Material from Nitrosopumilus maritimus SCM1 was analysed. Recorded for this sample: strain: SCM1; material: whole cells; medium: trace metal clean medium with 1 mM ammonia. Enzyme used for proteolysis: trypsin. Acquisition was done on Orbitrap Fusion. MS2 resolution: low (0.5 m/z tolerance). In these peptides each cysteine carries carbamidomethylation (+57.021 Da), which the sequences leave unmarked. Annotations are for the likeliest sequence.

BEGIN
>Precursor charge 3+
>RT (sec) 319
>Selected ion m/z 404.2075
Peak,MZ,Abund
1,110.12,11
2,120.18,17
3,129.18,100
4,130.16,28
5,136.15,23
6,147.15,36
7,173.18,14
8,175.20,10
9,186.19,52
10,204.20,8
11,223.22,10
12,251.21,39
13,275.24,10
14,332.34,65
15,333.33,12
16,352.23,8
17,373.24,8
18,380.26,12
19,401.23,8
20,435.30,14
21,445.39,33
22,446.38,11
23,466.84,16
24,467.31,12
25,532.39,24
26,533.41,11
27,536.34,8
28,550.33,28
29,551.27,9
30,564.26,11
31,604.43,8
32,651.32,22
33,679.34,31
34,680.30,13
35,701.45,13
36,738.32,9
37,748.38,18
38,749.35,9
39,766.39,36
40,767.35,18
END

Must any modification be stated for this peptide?
No, there is none to report.

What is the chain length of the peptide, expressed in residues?
Number of residues: 10.

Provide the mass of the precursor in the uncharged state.
The calculation (m/z − 1.00728) × 3 returns 1209.601 Da.

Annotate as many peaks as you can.
147.15  y1+
275.24  y2+
332.34  y3+
445.39  y4+
223.22  y4++
532.39  y5+
466.84  y8++
435.30  b3+
550.33  b4+
679.34  b5+
766.39  b6+
129.18  y1-H2O+
748.38  b6-H2O+
251.21  a2+
136.15  imm Y
446.38  y4+ M+1
533.41  y5+ M+1
551.27  b4+ M+1
680.30  b5+ M+1
749.35  b6-H2O+ M+1
767.35  b6+ M+1

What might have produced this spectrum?
DYRDESLGKK (prob. 99%)

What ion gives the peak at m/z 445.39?
The peak at m/z 445.39 belongs to y4+, i.e. the last 4 residues (LGKK), charge 1+.

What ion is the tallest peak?
m/z 129.18 = y1-H2O+; the last residue (K), charge 1+ after loss of water.